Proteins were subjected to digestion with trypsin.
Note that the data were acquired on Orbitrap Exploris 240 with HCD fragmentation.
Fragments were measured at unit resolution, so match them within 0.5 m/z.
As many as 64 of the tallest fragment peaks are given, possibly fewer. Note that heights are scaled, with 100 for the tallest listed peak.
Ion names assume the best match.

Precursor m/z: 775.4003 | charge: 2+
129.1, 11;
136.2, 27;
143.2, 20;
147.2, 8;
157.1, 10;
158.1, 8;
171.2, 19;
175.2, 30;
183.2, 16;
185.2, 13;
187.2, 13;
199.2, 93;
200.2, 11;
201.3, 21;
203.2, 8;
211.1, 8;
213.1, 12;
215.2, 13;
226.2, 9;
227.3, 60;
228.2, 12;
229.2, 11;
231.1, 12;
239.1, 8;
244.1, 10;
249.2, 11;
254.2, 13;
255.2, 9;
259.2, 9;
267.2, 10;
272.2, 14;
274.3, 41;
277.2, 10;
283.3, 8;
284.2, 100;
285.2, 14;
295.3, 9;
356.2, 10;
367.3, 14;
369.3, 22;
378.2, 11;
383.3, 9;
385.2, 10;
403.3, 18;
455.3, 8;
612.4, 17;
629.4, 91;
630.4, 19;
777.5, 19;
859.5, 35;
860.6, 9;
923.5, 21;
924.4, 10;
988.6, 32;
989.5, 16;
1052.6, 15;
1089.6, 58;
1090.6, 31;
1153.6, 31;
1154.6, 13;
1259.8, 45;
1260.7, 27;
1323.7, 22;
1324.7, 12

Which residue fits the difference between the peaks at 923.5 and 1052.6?
The difference is 129.1, which corresponds to glutamate (E), residue mass 129.0.

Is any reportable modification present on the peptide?
Yes: oxidation on M7.

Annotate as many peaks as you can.
y1 +R 175.2, y2 +V 274.3, y3 +E 403.3, y5 +PE 629.4, y7 +M(ox)F 923.5, y8 +E 1052.6, y9 +T 1153.6, y11 +GL 1323.7, b2 +LL 227.3, b3 +G 284.2, y1-H2O 157.1, y5-NH3 612.4, a2 199.2, a4 369.3, y5+i 630.4, y7+i 924.4, y9+i 1154.6, y11+i 1324.7

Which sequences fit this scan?
LLGLTEM(ox)FPEEVR
Confidence: secure

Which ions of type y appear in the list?
y1, y2, y3, y5, y7, y8, y9 and y11.

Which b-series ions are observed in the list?
b2 and b3.

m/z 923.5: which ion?
The peak at m/z 923.5 comes from y7, that is, the last 7 residues (MFPEEVR), charge 1+.